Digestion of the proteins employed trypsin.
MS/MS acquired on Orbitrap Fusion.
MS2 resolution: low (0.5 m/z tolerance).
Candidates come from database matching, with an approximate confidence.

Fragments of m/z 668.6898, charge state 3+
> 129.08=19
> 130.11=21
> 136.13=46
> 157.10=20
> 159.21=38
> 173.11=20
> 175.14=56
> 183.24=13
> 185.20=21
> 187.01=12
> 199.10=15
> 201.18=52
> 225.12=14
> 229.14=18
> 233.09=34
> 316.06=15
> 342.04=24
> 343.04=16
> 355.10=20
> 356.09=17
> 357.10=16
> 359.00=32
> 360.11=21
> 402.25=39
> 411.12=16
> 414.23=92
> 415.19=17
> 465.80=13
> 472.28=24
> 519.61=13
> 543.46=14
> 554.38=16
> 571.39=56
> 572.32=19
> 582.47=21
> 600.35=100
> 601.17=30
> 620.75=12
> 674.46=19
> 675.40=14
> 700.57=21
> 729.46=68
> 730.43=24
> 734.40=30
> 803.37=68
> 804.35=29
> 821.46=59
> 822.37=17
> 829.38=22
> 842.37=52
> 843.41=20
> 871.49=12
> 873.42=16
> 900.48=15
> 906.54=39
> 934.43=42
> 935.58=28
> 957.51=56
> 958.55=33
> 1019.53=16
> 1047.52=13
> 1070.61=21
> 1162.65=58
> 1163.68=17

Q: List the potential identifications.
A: RDTVVYSILDIEWPAAR (0.99)

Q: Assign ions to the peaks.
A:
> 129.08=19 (a1)
> 130.11=21 (none)
> 136.13=46 (imm(Y))
> 157.10=20 (y1-H2O)
> 159.21=38 (imm(W))
> 173.11=20 (none)
> 175.14=56 (y1)
> 183.24=13 (none)
> 185.20=21 (none)
> 187.01=12 (none)
> 199.10=15 (none)
> 201.18=52 (none)
> 225.12=14 (none)
> 229.14=18 (y2-NH3)
> 233.09=34 (none)
> 316.06=15 (none)
> 342.04=24 (none)
> 343.04=16 (none)
> 355.10=20 (b3-H2O)
> 356.09=17 (none)
> 357.10=16 (none)
> 359.00=32 (none)
> 360.11=21 (none)
> 402.25=39 (none)
> 411.12=16 (none)
> 414.23=92 (y4)
> 415.19=17 (y4 13C)
> 465.80=13 (none)
> 472.28=24 (b4)
> 519.61=13 (none)
> 543.46=14 (none)
> 554.38=16 (b5-NH3)
> 571.39=56 (b5)
> 572.32=19 (b5 13C)
> 582.47=21 (none)
> 600.35=100 (y5)
> 601.17=30 (y5 13C)
> 620.75=12 (none)
> 674.46=19 (none)
> 675.40=14 (none)
> 700.57=21 (none)
> 729.46=68 (y6)
> 730.43=24 (y6 13C)
> 734.40=30 (b6)
> 803.37=68 (none)
> 804.35=29 (none)
> 821.46=59 (b7)
> 822.37=17 (b7 13C)
> 829.38=22 (none)
> 842.37=52 (y7)
> 843.41=20 (y7 13C)
> 871.49=12 (none)
> 873.42=16 (none)
> 900.48=15 (none)
> 906.54=39 (none)
> 934.43=42 (b8)
> 935.58=28 (b8 13C)
> 957.51=56 (y8)
> 958.55=33 (y8 13C)
> 1019.53=16 (none)
> 1047.52=13 (b9)
> 1070.61=21 (y9)
> 1162.65=58 (b10)
> 1163.68=17 (b10 13C)

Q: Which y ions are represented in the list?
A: y1, y4, y5, y6, y7, y8 and y9.